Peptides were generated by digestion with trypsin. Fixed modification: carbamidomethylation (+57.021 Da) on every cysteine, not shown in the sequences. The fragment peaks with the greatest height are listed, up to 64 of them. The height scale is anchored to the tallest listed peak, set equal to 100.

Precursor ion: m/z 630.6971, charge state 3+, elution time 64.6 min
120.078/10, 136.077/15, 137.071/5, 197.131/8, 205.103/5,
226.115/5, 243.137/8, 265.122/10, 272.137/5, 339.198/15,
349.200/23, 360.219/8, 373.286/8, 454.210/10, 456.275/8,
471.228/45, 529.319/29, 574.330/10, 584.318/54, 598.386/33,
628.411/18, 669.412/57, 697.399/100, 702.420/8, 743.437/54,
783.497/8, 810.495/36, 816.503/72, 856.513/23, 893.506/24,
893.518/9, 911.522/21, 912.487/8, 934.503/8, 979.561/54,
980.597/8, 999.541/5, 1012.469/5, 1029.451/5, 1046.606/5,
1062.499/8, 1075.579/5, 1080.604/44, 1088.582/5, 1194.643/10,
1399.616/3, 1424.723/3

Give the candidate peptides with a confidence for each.
RAGADIIITYFAPQLLK
Confidence: 99%
Next best: nothing close

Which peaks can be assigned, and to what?
697.399 (b7+); 816.503 (y7+); 584.318 (b6+); 979.561 (y8+); 471.228 (b5+); 1080.604 (y9+); 810.495 (b8+); 598.386 (y5+); 349.200 (b7++); 911.522 (b9+); 136.077 (Imm-Y); 120.078 (Imm-F); 454.210 (b5-NH3+); 893.518 (b9-H2O+); 373.286 (y3+); 456.275 (b9++)

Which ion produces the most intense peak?
That's b7+ at m/z 697.399, in other words the first 7 residues (RAGADII), charge 1+.

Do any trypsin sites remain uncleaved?
It contains 1, located after R1.

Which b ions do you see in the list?
b5, b6, b7, b8 and b9.

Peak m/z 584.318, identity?
At m/z 584.318 the ion is b6+, which denotes the first 6 residues (RAGADI), charge 1+.